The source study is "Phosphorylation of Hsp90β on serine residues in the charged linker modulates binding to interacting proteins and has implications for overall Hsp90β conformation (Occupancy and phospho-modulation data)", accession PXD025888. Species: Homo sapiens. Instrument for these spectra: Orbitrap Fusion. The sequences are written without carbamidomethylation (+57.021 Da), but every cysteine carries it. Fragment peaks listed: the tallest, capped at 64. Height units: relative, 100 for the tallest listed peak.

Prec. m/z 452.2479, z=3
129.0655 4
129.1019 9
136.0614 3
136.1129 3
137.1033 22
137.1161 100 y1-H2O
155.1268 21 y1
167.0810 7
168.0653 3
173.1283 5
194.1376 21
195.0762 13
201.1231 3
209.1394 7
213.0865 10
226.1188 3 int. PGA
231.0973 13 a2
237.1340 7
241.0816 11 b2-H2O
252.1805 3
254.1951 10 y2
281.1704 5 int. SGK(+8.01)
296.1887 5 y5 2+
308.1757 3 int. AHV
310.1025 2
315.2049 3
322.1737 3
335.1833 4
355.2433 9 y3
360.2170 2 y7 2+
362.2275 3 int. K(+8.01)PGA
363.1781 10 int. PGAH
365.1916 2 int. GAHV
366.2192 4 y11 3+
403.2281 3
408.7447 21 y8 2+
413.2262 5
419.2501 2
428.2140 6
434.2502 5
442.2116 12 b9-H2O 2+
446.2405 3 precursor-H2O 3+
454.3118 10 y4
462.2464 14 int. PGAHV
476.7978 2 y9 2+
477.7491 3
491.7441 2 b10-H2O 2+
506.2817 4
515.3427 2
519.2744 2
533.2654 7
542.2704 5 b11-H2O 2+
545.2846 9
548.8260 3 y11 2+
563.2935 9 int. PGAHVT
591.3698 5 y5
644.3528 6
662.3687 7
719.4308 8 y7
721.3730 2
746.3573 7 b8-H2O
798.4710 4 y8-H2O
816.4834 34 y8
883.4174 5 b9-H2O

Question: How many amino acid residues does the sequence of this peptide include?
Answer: Number of residues: 13.

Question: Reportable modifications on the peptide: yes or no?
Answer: Yes. Mods: a heavy SILAC label on K5 and a heavy SILAC label on K13.

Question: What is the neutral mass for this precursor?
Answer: Evaluating 3 × (m/z − 1.00728) gives 1353.722 Da.

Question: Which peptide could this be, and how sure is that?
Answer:
#1 EESGK(+8.01)PGAHVTVK(+8.01) - confident, 99%